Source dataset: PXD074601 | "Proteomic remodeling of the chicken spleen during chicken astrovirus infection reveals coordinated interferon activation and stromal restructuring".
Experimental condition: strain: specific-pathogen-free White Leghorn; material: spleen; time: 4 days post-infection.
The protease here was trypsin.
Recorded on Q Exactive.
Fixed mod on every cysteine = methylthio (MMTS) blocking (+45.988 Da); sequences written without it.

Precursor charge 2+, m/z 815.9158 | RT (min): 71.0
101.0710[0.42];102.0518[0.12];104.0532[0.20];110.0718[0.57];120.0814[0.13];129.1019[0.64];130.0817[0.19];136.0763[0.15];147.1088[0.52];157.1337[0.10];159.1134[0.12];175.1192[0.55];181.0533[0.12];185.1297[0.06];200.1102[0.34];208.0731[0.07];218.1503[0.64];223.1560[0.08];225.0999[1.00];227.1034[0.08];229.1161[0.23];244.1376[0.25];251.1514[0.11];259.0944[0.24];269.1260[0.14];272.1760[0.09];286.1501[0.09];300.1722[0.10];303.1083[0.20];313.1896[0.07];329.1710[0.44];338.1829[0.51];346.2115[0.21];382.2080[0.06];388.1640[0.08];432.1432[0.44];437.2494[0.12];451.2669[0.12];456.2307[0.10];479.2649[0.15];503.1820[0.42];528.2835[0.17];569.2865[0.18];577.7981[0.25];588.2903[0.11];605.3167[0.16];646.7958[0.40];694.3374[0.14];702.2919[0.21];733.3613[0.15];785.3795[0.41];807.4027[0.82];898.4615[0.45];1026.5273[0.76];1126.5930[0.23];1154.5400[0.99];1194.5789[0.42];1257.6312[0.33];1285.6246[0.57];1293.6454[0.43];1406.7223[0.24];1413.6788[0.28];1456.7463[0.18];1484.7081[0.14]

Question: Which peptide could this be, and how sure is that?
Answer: ERLEQELQQMQAK
Conf.: 0.99

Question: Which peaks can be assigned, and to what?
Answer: 101.07 is imm(Q), 104.05 is imm(M), 129.10 is y1-18, 218.15 is y2, 269.13 is b2-17, 286.15 is b2, 346.21 is y3, 382.21 is b3-17, 388.16 is internal QQM, 528.28 is b4, 569.29 is b9-17^2, 577.80 is b9^2, 588.29 is y5-17, 605.32 is y5, 733.36 is y6, 785.38 is b6, 807.40 is parent-17^2, 898.46 is b7, 1026.53 is b8, 1257.63 is a10, 1285.62 is b10, 1413.68 is b11, 1484.71 is b12

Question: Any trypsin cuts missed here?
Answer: Cleavage did not occur after R2; the total is 1.

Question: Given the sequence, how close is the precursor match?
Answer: Theoretical m/z 815.9145; mass error +1.6 ppm.